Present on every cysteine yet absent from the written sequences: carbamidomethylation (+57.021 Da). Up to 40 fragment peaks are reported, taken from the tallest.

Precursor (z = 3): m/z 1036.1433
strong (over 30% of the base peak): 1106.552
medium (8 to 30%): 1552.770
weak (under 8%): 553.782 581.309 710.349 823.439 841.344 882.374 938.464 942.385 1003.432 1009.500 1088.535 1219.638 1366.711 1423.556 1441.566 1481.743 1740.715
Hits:
1. SEATYSGYTCYTGIADFIPADIESVGYR: 90%
Theoretical neutral mass: 3105.3913 Da
Explained intensity: 98%
Cleavages seen: 11 of 27
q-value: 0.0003
Observed mass: 3105.408 Da
Annotated peaks: y10(2+) at 553.78, y5 at 581.31, y6 at 710.35, y7 at 823.44, b8-H2O at 841.34, y8 at 938.46, b9-H2O at 942.39, y9 at 1009.50, y10-H2O at 1088.54, y10 at 1106.55, y11 at 1219.64, y12 at 1366.71, b13-H2O at 1423.56, b13 at 1441.57, y13 at 1481.74, y14 at 1552.77, b16 at 1740.72

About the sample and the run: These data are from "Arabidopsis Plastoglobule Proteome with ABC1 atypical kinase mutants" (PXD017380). Material from Arabidopsis thaliana was analysed. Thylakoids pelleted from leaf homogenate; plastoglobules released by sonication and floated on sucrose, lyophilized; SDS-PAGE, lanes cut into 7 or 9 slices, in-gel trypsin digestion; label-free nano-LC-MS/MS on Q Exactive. Conditions of this sample: strain: Col-0; time: 2.5 weeks growth; medium: soil, 16 hour photoperiod. Cleavage enzyme: trypsin. Instrument used: Q Exactive.